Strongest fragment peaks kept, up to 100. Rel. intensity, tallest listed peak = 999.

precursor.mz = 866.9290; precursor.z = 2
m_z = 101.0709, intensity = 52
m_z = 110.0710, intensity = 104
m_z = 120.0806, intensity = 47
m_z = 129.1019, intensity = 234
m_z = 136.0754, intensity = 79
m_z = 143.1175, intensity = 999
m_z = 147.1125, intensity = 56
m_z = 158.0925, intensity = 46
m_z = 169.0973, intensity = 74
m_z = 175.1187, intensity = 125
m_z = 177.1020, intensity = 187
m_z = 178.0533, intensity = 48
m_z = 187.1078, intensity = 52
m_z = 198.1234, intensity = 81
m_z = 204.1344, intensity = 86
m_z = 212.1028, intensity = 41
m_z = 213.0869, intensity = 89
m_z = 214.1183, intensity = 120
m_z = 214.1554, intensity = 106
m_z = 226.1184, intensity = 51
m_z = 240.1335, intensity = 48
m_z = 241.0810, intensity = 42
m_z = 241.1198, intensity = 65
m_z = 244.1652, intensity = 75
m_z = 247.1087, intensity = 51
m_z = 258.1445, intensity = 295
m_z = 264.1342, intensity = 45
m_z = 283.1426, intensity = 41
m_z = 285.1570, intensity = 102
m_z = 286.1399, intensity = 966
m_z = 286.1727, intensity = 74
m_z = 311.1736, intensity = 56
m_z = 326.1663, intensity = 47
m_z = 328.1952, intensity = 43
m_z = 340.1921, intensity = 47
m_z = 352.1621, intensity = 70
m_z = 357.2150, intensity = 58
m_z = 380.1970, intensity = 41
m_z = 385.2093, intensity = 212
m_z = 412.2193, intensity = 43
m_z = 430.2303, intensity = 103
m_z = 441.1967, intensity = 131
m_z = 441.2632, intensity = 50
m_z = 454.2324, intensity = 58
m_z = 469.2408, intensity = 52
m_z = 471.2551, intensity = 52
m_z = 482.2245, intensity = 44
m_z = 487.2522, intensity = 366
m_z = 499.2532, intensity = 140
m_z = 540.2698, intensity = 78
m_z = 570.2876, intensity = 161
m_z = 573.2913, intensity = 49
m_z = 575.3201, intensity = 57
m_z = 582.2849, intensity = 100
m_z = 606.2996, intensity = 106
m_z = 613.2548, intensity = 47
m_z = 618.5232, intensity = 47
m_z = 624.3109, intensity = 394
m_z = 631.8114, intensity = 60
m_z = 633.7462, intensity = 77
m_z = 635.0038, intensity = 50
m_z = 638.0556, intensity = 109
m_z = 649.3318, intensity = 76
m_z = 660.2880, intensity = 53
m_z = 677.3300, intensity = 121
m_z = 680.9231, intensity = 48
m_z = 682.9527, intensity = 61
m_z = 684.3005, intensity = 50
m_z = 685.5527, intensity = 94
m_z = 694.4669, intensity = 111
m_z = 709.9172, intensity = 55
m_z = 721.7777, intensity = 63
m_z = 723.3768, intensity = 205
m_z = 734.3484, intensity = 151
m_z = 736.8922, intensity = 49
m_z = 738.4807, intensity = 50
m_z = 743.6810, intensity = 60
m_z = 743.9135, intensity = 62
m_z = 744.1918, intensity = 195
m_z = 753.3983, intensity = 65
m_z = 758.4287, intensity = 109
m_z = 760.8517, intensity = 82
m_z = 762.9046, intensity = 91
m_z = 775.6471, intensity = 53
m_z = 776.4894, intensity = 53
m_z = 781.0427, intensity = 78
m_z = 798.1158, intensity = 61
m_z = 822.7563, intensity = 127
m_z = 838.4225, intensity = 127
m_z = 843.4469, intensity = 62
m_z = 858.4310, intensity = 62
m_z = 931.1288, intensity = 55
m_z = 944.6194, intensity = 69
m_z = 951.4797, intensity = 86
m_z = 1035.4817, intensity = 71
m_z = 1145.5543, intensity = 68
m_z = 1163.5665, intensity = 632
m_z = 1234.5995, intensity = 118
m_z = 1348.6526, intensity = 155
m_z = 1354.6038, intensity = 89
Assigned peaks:
y1 +K	147.1125
y2 +G	204.1344
y4 +PE	430.2303
y5 +G	487.2522
y6 +H	624.3109
y7 +V	723.3768
y9 +ID	951.4797
y11 +PD	1163.5665
y11²⁺	582.2849
y12 +A	1234.5995
y13 +N	1348.6526
b2 +[+57.0215]-LD	286.1399
b3 +V	385.2093
b4 +N	499.2532
b5 +A	570.2876
y1-H2O	129.1019
y2-NH3	187.1078
y4-H2O	412.2193
y5-H2O	469.2408
y6-H2O	606.2996
y11-H2O	1145.5543
y11-H2O²⁺	573.2913
b4-NH3	482.2245
b6-H2O	649.3318
a1	143.1175
a2	258.1445
a3	357.2150
a4	471.2551
int(AP)	169.0973
int(PD)	213.0869
int(VN)	214.1183
int(NAP)	283.1426
int(VNA)	285.1570
int(DVH)	352.1621
int(PDID)	441.1967
int(PDIDV)	540.2698
int(PDIDVH)	677.3300
immonium H	110.0710
Candidates, best first: {"[+57.0215]-LDVNAPDIDVHGPEGK": "about even, 55%", "LD[+57.0215]VNAPDIDVHGPEGK": "less likely, 20%"}
Precursor neutral mass: 1731.843 Da

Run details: The material is from Mus musculus. Sample details: material: keratinocytes; genotype: Cre-inducible TurboID-MAP3K1 transgenic. Protease used: trypsin. Setup: Orbitrap Eclipse, HCD.